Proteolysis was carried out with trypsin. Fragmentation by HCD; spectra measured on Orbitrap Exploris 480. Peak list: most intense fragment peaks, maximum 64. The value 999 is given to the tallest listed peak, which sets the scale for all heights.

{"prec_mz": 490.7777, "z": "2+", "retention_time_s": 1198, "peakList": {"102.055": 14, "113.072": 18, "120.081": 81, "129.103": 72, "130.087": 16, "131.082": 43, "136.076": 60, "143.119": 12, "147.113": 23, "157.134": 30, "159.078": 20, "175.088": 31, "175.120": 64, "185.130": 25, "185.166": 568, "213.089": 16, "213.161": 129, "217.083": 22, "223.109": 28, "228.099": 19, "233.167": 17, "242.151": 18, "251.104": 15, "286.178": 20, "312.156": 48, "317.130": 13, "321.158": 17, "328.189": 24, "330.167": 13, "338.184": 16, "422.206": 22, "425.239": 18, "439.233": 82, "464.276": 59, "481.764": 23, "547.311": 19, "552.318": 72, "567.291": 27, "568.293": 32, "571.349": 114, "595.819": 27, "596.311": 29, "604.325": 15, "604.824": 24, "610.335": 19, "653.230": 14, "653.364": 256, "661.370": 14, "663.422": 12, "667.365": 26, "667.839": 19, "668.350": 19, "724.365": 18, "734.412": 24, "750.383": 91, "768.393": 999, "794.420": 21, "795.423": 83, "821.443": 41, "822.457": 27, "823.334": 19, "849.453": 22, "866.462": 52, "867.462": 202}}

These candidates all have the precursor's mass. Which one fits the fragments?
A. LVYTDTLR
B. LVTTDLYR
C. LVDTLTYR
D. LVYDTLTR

Option C. b and y ions with a match: 4 for A, 5 for B, 9 for C and 4 for D.

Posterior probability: 0.99
Annotated peaks:
imm Y 136.076
y1 175.120
a2 185.166
b2 213.161
int DT 217.083
int DTL-H2O 312.156
y2-NH3 321.158
b3 328.189
int DTL 330.167
y2 338.184
y3-NH3 422.206
y3 439.233
y4 552.318
y5 653.364
y6-H2O 750.383
y6 768.393
y7-H2O 849.453
y7 867.462